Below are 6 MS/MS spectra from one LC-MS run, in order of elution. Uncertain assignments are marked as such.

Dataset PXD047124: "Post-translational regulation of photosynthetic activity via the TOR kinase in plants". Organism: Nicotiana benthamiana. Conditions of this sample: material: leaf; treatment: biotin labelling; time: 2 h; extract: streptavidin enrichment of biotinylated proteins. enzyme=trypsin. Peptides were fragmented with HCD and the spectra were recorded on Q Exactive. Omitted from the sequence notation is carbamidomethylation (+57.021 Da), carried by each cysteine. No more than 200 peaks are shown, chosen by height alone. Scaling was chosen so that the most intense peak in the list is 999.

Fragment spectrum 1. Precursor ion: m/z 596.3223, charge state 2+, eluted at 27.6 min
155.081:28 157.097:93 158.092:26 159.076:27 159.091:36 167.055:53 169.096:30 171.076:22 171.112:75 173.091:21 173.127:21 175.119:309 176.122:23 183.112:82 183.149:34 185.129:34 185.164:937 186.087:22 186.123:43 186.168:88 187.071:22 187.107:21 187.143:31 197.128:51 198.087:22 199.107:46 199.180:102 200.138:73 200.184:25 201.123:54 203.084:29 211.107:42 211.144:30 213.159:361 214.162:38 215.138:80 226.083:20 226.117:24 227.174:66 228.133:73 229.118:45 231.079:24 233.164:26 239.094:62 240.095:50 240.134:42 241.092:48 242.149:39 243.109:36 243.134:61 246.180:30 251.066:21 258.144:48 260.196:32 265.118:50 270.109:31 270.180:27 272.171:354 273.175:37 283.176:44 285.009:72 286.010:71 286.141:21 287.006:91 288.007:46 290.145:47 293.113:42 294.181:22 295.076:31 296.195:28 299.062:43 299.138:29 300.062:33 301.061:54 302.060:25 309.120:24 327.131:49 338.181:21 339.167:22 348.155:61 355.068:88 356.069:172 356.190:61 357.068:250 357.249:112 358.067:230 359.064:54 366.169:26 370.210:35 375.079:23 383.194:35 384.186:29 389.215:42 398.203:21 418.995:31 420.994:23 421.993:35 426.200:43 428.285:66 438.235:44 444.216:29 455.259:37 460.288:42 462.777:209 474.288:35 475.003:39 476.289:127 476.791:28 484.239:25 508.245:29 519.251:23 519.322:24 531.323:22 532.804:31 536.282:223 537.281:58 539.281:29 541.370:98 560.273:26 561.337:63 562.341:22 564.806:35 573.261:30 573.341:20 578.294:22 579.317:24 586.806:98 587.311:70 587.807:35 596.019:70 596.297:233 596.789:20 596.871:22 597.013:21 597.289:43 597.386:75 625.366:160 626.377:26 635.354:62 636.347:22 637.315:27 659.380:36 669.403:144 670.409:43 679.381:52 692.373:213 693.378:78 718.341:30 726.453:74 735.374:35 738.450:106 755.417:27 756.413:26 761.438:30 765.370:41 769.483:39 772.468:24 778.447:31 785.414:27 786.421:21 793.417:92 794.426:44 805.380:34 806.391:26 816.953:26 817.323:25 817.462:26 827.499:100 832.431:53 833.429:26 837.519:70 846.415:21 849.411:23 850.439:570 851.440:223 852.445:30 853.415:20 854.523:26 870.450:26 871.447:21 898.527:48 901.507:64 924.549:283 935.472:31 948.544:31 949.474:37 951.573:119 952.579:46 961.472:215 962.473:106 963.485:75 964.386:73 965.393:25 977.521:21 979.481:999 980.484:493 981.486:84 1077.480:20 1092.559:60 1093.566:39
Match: VIEGTGVFVDR (0.99)
Modified residues: none
Elemental formula: C53H86N14O17
Precursor mass error: +0.4 ppm
Share of listed intensity explained: 42%
Cleavages seen: 10 of 10
Residues the ladder does not order: none
Fragment annotation: y9 at 979.481 | a2 at 185.164 | y8 at 850.439 | y9 isotope at 980.484 | b2 at 213.159 | y1 at 175.119 | y8 isotope at 851.440 | y4 at 536.282 | y9-H2O at 961.472 | y6 at 692.373 | y9-H2O isotope at 962.473 | internal-GV at 157.097 | y7 at 793.417 | a2 isotope at 186.168 | y9 2nd isotope at 981.486 | internal-IE-CO at 215.138 | y6 isotope at 693.378 | y5 at 635.354 | internal-IE at 243.134 | y10 at 1092.559 | y4 isotope at 537.281 | y8-H2O at 832.431 | internal-TGV at 258.144 | y2 at 290.145 | y7 isotope at 794.426 | y3 at 389.215 | internal-TGV-H2O at 240.134 | y10 isotope at 1093.566 | b2 isotope at 214.162 | y8 2nd isotope at 852.445 | b6-H2O at 539.281 | b8-H2O at 785.414 | internal-GT at 159.076 | y1-NH3 at 158.092 | y8-H2O isotope at 833.429 | y4-NH3 at 519.251 | y1 isotope at 176.122 | internal-EG at 187.071 | b8-H2O isotope at 786.421 | y6-NH3²⁺ at 338.181

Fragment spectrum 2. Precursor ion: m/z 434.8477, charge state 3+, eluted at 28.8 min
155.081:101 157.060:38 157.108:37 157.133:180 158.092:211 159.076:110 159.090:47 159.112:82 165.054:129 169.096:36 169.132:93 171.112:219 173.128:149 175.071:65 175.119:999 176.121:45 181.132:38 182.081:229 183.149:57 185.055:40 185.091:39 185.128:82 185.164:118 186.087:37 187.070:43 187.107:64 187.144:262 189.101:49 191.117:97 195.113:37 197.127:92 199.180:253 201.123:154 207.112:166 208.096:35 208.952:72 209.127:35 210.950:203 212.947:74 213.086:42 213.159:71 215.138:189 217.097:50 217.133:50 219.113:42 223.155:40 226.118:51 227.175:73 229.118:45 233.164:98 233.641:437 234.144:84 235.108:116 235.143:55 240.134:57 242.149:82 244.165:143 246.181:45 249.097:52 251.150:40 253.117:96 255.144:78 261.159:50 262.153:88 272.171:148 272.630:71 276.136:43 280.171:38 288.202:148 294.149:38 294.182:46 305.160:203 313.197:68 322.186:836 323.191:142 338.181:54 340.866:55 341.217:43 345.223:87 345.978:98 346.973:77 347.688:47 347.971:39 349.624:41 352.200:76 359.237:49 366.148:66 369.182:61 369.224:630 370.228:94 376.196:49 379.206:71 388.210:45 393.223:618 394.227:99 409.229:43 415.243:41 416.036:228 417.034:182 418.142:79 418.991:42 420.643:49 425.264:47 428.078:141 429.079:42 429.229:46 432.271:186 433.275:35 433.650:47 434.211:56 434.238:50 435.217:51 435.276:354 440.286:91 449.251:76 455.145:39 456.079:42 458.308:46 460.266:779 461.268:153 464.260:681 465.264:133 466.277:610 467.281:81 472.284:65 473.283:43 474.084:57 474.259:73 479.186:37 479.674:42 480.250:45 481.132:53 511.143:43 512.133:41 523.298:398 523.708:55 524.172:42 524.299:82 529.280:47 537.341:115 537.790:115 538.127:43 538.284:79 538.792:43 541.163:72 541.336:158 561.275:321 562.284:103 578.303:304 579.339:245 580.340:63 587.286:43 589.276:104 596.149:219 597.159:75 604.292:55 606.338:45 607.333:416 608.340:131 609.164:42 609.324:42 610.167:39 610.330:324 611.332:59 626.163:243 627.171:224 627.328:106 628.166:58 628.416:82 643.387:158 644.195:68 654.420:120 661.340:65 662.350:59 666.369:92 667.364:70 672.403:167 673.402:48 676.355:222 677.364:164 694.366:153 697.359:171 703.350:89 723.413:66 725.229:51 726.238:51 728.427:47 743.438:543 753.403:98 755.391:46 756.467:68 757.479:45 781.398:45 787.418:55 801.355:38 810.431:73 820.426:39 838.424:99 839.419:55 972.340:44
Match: GISAEDVNAAFR with an iron(III) ion in place of three protons (+52.911 Da) (unlocalised) (0.90)
Fragment annotation: y1 at 175.119 | y2 at 322.186 | y4 at 464.260 | y3 at 393.223 | y5-NH3 at 561.275 | y5 at 578.303 | b6 at 626.163 | b2 at 171.112 | y1-NH3 at 158.092 | y2-NH3 at 305.160 | y2 isotope at 323.191 | y4 isotope at 465.264 | y5-NH3 isotope at 562.284 | y3 isotope at 394.227 | b3-H2O at 240.134 | b7 at 725.229 | y3-NH3 at 376.196 | y1 isotope at 176.121 | y1-H2O at 157.108

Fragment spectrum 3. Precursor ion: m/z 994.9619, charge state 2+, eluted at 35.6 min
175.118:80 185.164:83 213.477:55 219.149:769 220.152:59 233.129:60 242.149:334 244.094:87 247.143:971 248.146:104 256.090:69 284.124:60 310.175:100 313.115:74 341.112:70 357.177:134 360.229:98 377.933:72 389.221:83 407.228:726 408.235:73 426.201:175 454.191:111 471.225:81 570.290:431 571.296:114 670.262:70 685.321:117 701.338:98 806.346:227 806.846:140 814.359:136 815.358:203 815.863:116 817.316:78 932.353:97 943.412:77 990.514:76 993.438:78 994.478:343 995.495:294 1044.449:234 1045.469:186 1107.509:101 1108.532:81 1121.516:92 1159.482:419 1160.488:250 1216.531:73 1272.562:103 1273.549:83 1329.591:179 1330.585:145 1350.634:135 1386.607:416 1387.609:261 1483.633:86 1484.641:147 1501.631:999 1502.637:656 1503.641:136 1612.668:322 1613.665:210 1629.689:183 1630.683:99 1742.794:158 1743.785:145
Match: FVIQN(+0.98)GGIDTEEDYPYK (0.99)
Modified residues: deamidation on N5
Elemental formula: C90H129N19O32
Precursor mass error: +2.1 ppm
Share of listed intensity explained: 77%
Cleavages seen: 14 of 16
Residues the ladder does not order: F1-V2, Y16-K17
Fragment annotation: y13 at 1501.631 | b2 at 247.143 | a2 at 219.149 | y3 at 407.228 | y13 isotope at 1502.637 | y4 at 570.290 | y9 at 1159.482 | y12 at 1386.607 | internal-IQ at 242.149 | y14-NH3 at 1612.668 | y12 isotope at 1387.609 | y9 isotope at 1160.488 | y8 at 1044.449 | y14-H2O²⁺ at 806.346 | y14-NH3 isotope at 1613.665 | y14²⁺ at 815.358 | y14 at 1629.689 | y11 at 1329.591 | y15 at 1742.794 | y13-H2O isotope at 1484.641 | y15 isotope at 1743.785 | y11 isotope at 1330.585 | y14-H2O²⁺ isotope at 806.846 | y13 2nd isotope at 1503.641 | y6 at 814.359 | internal-IQN(+0.98) at 357.177 | y5 at 685.321 | y14²⁺ isotope at 815.863 | y4 isotope at 571.296 | b2 isotope at 248.146 | y10 at 1272.562 | y2 at 310.175 | y14 isotope at 1630.683 | b3 at 360.229 | internal-QN(+0.98) at 244.094 | y13-H2O at 1483.633 | y7 at 943.412 | y3 isotope at 408.235 | a2 isotope at 220.152

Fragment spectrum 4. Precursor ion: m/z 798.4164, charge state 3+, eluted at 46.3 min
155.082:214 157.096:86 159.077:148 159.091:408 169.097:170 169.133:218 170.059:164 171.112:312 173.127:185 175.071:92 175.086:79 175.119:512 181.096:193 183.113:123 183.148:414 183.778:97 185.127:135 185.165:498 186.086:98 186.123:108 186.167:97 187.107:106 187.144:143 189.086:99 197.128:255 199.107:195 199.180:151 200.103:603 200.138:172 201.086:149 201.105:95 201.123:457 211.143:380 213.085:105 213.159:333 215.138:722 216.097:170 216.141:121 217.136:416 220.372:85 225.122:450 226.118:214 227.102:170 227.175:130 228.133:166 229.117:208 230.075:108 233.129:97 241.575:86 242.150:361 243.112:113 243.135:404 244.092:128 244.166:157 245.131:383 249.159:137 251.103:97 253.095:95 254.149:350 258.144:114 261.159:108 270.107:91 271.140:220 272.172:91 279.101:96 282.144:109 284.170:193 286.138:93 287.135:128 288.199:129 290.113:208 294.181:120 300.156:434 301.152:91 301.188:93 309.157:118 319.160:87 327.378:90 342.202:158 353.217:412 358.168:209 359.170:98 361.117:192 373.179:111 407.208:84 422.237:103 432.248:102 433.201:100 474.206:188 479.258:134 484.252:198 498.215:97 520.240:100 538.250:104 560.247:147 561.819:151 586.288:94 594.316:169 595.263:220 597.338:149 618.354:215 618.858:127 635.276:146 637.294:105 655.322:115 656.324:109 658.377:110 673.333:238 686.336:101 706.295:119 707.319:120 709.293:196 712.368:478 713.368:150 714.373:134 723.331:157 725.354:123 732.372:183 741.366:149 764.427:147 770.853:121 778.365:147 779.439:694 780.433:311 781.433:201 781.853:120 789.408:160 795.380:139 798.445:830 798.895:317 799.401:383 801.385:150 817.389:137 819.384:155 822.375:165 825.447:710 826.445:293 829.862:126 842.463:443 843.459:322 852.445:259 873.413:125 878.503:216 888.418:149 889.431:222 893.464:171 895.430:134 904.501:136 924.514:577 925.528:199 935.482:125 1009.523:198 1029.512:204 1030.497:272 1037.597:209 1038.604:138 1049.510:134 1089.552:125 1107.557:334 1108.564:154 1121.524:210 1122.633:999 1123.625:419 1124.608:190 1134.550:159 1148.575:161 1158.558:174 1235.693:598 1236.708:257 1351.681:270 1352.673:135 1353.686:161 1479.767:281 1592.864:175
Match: AAGASW(+15.99)IQLDEPTLVLDLEAHK (0.90)
Modified residues: oxidation on W6
Elemental formula: C107H169N27O35
Precursor mass error: -0.0 ppm
Share of listed intensity explained: 23%
Cleavages seen: 16 of 21
Residues the ladder does not order: A1-G3, P12-T13, E19-A20, H21-K22
Fragment annotation: y7 at 825.447 | b3 at 200.103 | y11 at 1235.693 | y8 at 924.514 | y6 at 712.368 | imm W at 159.091 | y7 isotope at 826.445 | y13 at 1479.767 | y15-NH3²⁺ at 852.445 | b7 at 673.333 | b4 at 271.140 | y11²⁺ at 618.354 | y9 at 1037.597 | b5 at 358.168 | b10 at 1029.512 | y4 at 484.252 | y17-H2O²⁺ at 1009.523 | y2 at 284.170 | y14 at 1592.864 | b11 at 1158.558 | internal-GAS at 216.097 | internal-LDL at 342.202 | y6 isotope at 713.368 | b8 at 801.385 | y5 at 597.338 | b6 at 560.247 | y9 isotope at 1038.604 | y6 2nd isotope at 714.373 | internal-AGAS at 287.135 | y11²⁺ isotope at 618.858 | b7-H2O at 655.322 | b5 isotope at 359.170 | b3 isotope at 201.105

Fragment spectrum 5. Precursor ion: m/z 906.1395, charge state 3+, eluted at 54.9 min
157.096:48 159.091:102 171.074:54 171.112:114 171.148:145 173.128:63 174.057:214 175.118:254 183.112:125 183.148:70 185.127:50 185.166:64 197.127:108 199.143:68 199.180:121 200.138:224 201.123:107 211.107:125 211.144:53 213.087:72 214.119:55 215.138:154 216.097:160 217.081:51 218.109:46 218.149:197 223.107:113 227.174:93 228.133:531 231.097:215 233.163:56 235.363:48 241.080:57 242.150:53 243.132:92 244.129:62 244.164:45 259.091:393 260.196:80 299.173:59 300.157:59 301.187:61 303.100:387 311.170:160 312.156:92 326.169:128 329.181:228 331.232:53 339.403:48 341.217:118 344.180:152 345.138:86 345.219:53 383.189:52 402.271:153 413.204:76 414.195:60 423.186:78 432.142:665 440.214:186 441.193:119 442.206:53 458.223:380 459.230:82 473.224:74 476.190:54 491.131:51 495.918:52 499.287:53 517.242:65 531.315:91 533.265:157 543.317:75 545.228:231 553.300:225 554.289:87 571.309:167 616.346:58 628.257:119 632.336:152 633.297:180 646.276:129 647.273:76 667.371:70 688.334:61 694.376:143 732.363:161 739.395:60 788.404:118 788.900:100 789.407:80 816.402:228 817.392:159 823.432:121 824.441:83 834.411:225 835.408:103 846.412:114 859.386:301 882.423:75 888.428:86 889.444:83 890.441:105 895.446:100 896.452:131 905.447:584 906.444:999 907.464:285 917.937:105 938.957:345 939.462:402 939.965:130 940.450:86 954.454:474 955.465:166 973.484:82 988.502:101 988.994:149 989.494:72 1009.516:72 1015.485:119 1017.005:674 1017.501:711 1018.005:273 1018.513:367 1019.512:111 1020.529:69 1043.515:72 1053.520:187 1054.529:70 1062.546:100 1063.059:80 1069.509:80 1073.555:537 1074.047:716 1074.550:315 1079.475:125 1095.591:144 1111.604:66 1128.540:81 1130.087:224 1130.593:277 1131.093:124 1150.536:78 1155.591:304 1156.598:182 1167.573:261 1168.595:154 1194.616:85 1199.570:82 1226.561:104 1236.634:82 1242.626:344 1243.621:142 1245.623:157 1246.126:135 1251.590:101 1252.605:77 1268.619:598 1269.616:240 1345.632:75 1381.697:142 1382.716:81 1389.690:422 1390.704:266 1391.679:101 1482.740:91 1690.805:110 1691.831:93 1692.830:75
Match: LNTEILGVSVDSVFSHLAW(+15.99)VQTER (0.70)
Fragment annotation: y18²⁺ isotope at 1017.501 | y18²⁺ at 1017.005 | y19²⁺ at 1073.555 | b2 at 228.133 | y11 at 1389.690 | y16²⁺ isotope at 939.462 | b4 at 458.223 | y18²⁺ 3rd isotope at 1018.513 | y16²⁺ at 938.957 | y10 at 1242.626 | y9 at 1155.591 | y20²⁺ isotope at 1130.593 | y18²⁺ 2nd isotope at 1018.005 | y11 isotope at 1390.704 | y1 at 175.118 | b3 at 329.181 | y6-H2O at 816.402 | y6 at 834.411 | b5-H2O at 553.300 | y20²⁺ at 1130.087 | a2 at 200.138 | internal-TE at 231.097 | b4-H2O at 440.214 | y9 isotope at 1156.598 | b5 at 571.309 | b3-H2O at 311.170 | internal-NT at 216.097 | y6-NH3 at 817.392 | y4 at 533.265 | internal-EI-CO at 215.138 | y5 at 632.336 | internal-TEI at 344.180 | y10 isotope at 1243.621 | y16²⁺ 2nd isotope at 939.965 | internal-TEI-H2O at 326.169 | b2-NH3 at 211.107 | y20²⁺ 2nd isotope at 1131.093 | internal-IL-CO at 199.180 | b4-NH3 at 441.193 | y13²⁺ at 788.404 | internal-LG at 171.112 | y14 at 1690.805 | y6 isotope at 835.408 | imm W at 159.091 | y17²⁺ at 988.502 | y13²⁺ isotope at 788.900 | y15²⁺ at 895.446 | internal-IL at 227.174 | b3-NH3 at 312.156 | internal-EI at 243.132 | b5-NH3 at 554.289 | internal-NTE at 345.138 | y7-NH3 at 888.428 | y21²⁺ at 1194.616 | b4 isotope at 459.230 | y22-NH3²⁺ at 1236.634 | y13²⁺ 2nd isotope at 789.407 | a5 at 543.317 | internal-TE-H2O at 213.087 | b6-NH3 at 667.371 | internal-GVS at 244.129 | a3 at 301.187 | internal-LA at 185.127 | internal-GV at 157.096

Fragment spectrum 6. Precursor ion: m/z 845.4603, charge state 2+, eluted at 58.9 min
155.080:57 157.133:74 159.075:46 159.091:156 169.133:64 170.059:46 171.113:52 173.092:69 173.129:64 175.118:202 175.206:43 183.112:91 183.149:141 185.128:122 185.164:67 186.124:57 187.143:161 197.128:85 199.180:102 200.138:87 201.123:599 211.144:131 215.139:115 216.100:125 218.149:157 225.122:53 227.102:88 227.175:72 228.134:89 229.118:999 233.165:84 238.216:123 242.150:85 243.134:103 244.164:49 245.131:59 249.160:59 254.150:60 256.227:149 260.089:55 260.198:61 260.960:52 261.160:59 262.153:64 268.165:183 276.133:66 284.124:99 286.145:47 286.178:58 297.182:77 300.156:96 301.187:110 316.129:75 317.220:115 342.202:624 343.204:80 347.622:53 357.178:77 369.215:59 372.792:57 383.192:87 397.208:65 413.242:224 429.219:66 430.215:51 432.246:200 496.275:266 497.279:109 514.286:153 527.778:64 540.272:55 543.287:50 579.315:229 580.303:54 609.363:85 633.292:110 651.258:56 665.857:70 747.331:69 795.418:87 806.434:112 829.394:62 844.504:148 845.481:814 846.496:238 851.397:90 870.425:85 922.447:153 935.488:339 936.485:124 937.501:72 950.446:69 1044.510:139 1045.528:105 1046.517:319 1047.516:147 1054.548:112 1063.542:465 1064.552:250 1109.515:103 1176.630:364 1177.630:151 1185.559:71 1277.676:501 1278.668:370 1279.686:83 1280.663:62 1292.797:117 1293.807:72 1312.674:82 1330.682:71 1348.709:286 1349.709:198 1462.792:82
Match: DLLATIQQ(+0.98)NLFDVAK (0.75); else DLLATIQQN(+0.98)LFDVAK (0.20)
The site of the modification is ambiguous.
Fragment annotation (first sequence): b2 at 229.118 | b3 at 342.202 | a2 at 201.123 | y11 at 1277.676 | y9 at 1063.542 | y11 isotope at 1278.668 | y10 at 1176.630 | y8 at 935.488 | y9-NH3 at 1046.517 | y12 at 1348.709 | b5-H2O at 496.275 | y9 isotope at 1064.552 | y5 at 579.315 | b4 at 413.242 | y4 at 432.246 | y12 isotope at 1349.709 | internal-LAT-H2O at 268.165 | internal-TI-CO at 187.143 | y2 at 218.149 | b5 at 514.286 | y10 isotope at 1177.630 | y9-NH3 isotope at 1047.516 | y8 isotope at 936.485 | internal-LA at 185.128 | y3 at 317.220 | internal-TI at 215.139 | y7 at 806.434 | b5-H2O isotope at 497.279 | y9-H2O at 1045.528 | internal-LL-CO at 199.180 | internal-NL at 228.134 | y2-H2O at 200.138 | internal-IQ at 242.150 | internal-TI-H2O at 197.128 | b6-H2O at 609.363 | internal-LF-CO at 233.165 | b3 isotope at 343.204 | internal-Q(+0.98)NL at 357.178 | internal-LA-CO at 157.133 | internal-LL at 227.175 | y12-H2O at 1330.682 | y12-H2O²⁺ at 665.857 | internal-AT at 173.092 | internal-LF at 261.160 | internal-LAT at 286.178 | internal-AT-H2O at 155.080 | y10-NH3²⁺ at 580.303 | internal-VA at 171.113